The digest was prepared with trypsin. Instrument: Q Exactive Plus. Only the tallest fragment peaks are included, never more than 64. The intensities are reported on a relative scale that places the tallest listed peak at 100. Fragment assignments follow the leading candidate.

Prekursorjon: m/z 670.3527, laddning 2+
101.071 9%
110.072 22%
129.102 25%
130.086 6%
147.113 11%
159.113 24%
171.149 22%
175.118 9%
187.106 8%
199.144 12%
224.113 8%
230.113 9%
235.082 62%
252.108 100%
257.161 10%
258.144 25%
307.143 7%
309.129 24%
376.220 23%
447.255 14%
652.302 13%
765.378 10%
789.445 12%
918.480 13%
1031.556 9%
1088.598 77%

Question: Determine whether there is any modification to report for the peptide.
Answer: The answer is no.

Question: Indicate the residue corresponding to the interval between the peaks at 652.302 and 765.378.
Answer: The observed gap, 113.076, agrees with the residue mass of leucine or isoleucine (L/I), 113.084.

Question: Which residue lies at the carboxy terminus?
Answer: Lysine (K).

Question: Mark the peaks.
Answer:
147.113 y1 +K
376.220 y3 +TQ
447.255 y4 +A
789.445 y7 +TLQ
918.480 y8 +E
1031.556 y9 +L
1088.598 y10 +G
252.108 b2 +NH
309.129 b3 +G
652.302 b6 +LET
765.378 b7 +L
129.102 y1-18
130.086 y1-17
257.161 y2-18
258.144 y2-17
235.082 b2-17
224.113 a2
230.113 internal TQ
101.071 imm. Q
110.072 imm. H

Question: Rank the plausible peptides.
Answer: NHGLETLQATQK
ID confidence: high

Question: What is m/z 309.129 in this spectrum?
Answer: m/z 309.129: b3, the first 3 residues (NHG), charge 1+.